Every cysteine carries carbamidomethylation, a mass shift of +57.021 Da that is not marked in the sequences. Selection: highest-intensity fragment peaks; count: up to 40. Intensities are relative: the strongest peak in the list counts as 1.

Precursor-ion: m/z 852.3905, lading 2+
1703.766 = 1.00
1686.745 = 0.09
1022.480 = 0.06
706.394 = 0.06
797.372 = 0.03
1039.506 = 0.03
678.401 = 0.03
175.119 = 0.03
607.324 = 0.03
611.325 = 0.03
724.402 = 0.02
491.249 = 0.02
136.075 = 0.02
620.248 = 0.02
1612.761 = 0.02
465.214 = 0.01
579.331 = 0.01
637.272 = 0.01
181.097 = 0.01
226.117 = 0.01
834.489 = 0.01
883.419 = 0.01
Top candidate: YCGNGIPQPPECRR
Chance of being right: 0.60
Fragment assignments: 175.119 [y1], 491.249 [y3], 1039.506 [y8], 797.372 [y6-NH3], 1022.480 [y8-NH3], 1703.766 [precursor], 136.075 [imm(Y)]

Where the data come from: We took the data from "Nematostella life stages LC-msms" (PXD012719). Sample: Nematostella vectensis. The peptides result from digestion with trypsin. Instrument | Q Exactive. The peak lists were processed by MaxQuant, which moves fragments of known charge to their 1+ m/z.